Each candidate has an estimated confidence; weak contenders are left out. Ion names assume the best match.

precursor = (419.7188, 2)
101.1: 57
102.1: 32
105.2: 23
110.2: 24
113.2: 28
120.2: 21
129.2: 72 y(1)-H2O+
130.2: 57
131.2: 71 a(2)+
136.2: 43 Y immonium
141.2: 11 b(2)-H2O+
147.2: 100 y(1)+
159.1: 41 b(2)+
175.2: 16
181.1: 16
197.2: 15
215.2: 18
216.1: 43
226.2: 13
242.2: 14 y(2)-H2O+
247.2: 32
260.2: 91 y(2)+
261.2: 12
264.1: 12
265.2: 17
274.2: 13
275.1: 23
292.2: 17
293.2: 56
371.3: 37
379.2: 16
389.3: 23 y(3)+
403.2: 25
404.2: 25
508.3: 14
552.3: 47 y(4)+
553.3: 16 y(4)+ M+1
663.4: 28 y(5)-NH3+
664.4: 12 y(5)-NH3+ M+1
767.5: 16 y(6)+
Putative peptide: ASQYEIK
Certainty: 99%
Modified residues: none | Calculated mass: 837.4232 Da | Precursor error: -0.2 ppm | Cleavages seen: 6 of 6 | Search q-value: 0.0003

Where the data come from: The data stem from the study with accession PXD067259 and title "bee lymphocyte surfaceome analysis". The sample under study is from Apis mellifera. Recorded for this sample: material: hemocytes; extract: cell-surface tryptic shaving peptides. Digestion enzyme: trypsin. Which instrument and fragmentation? Orbitrap Exploris 240 and HCD. MS2 resolution: low (0.5 m/z tolerance).